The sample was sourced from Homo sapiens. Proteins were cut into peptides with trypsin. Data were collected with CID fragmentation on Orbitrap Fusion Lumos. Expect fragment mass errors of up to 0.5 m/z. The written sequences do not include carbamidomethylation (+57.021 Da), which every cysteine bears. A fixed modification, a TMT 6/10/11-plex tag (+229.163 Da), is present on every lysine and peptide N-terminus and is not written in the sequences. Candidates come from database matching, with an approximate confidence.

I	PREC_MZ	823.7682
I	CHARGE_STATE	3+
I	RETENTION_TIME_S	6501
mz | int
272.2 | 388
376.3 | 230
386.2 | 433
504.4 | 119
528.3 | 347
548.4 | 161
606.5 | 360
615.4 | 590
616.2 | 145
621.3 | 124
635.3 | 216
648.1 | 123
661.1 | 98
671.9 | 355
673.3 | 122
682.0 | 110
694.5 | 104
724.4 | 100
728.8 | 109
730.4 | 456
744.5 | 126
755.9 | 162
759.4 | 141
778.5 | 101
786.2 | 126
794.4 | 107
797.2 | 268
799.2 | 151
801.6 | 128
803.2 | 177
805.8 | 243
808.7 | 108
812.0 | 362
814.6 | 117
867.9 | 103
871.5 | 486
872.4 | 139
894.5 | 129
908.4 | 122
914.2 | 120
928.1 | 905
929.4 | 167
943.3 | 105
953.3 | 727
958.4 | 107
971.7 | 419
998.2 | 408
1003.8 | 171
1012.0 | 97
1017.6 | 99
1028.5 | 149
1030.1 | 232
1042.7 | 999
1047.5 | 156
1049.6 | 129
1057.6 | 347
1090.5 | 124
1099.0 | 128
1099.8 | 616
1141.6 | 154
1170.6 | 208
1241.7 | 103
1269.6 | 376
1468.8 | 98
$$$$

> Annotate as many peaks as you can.
b19²⁺ or y10 at 1042.7; b16²⁺ at 928.1; b20²⁺ at 1099.8; y6 at 615.4; b15²⁺ at 871.5; b5 at 730.4; y3 at 386.2; b17²⁺ at 971.7; b18-H2O²⁺ at 998.2; y2 at 272.2; b10 at 1269.6; y5 at 528.3; b8 at 1057.6; b9 at 1170.6; y20²⁺ at 1028.5; y6 isotope at 616.2; b20-H2O²⁺ at 1090.5; b7 at 958.4; a10 at 1241.7; b13²⁺ at 778.5

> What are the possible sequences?
NASEVPMVLVGTQDAISAANPR
Match confidence: 99%

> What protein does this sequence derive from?
Arf-GAP with GTPase, ANK repeat and PH domain-containing protein 3 (AGAP3, Q96P47), residues 187 to 208.

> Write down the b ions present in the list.
b5, b7, b8, b9, b10, b13, b15, b16, b17 and b20.